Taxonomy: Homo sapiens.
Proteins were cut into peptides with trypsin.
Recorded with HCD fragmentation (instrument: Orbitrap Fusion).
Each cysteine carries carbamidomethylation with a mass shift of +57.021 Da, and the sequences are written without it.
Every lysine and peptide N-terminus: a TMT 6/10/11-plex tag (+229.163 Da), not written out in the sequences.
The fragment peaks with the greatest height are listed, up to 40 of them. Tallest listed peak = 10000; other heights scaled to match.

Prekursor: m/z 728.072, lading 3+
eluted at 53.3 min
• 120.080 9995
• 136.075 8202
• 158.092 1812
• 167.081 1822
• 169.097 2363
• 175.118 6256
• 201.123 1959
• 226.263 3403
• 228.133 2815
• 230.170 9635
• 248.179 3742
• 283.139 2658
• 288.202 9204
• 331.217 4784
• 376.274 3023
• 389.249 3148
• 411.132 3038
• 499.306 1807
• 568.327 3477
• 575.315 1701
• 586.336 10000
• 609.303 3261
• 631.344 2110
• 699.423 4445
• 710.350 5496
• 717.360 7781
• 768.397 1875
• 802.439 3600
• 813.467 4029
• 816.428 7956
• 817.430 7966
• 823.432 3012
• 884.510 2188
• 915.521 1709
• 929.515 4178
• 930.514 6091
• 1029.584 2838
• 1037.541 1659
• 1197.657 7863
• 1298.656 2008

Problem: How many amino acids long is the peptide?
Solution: Residue count: 19.

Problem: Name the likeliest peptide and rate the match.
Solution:
- TPASINATPANINLADLTR - 0.99

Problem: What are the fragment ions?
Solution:
- y1-NH3, 158.092
- y1, 175.118
- whole tag, 230.170
- int(PAN), 283.139
- b1, 331.217
- y3, 389.249
- b3, 499.306
- b4-H2O, 568.327
- y5, 575.315
- b4, 586.336
- b5, 699.423
- y7, 802.439
- b6, 813.467
- b7, 884.510
- y8, 915.521
- y11, 1197.657

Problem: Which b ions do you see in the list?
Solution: b1, b3, b4, b5, b6 and b7.

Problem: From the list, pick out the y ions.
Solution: y1, y3, y5, y7, y8 and y11.

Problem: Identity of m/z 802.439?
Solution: The peak at m/z 802.439 comes from y7, that is, the last 7 residues (NLADLTR), charge 1+.